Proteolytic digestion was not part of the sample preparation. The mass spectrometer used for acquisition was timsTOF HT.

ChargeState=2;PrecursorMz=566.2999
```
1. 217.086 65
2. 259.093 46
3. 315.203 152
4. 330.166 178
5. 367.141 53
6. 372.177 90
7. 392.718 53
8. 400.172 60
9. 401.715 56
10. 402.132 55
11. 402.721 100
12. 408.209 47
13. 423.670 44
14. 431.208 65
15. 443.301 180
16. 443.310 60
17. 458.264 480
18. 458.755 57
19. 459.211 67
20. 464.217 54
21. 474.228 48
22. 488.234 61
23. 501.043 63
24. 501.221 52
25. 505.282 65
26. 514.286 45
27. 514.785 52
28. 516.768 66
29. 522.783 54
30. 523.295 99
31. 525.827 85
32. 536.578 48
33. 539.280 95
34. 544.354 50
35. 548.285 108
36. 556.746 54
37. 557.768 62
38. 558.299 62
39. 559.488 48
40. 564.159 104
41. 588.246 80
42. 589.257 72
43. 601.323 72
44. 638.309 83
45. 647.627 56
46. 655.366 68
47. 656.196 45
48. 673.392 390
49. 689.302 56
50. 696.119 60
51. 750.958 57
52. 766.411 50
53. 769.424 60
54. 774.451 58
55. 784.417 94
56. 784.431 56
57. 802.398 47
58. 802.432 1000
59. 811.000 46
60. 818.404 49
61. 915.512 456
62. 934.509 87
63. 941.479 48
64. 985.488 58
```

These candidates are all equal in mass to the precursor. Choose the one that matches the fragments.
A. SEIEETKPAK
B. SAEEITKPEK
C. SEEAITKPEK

Choice A (SEIEETKPAK).

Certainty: secure
Marked peaks:
ion	m/z
b2	217.086
internal EE	259.093
y3	315.203
b3	330.166
internal EIE	372.177
y7-H2O^2	392.718
y7^2	401.715
y4	443.301
y8^2	458.264
b4	459.211
internal EETK	488.234
internal EIEE	501.221
y9^2	522.783
y5	544.354
b5	588.246
y6-H2O	655.366
y6	673.392
b6	689.302
y7-H2O	784.417
y7	802.432
y8	915.512
b9	985.488